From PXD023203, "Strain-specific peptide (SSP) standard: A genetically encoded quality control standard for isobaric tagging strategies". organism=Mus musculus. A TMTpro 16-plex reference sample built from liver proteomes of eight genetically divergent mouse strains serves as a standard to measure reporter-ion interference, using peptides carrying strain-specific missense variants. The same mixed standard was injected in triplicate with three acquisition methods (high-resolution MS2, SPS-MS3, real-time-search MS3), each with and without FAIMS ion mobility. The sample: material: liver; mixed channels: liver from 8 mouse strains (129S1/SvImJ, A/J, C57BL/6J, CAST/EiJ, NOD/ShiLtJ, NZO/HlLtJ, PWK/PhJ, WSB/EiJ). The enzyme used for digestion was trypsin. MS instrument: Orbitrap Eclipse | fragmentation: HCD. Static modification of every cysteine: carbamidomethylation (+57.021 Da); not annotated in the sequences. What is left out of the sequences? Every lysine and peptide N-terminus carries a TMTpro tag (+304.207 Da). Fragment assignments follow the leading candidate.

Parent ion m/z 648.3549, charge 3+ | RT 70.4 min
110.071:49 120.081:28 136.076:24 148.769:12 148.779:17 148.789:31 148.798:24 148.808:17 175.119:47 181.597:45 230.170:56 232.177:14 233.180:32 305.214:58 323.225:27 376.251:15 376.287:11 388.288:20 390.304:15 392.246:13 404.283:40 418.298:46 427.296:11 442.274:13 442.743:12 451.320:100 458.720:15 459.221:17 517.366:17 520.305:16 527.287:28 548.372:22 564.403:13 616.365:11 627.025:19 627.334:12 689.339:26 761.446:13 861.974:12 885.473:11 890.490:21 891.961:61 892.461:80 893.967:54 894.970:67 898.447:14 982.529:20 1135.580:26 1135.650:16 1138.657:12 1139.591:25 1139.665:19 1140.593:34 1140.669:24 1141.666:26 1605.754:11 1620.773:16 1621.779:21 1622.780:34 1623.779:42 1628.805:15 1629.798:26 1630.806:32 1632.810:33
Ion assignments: whole tag = 305.214, b1 = 392.246, y1 = 451.320, b2 = 520.305, y6++ = 527.287, b3-NH3 = 616.365, b4 = 761.446, y4 = 885.473, b5 = 890.490, y5 = 982.529
Plausible peptides: {"SQLQEAPPEWK + a sodium ion in place of a proton (+21.982 Da) (site open)": "40%", "none of these": "60%"}
Precursor neutral mass: 1942.043 Da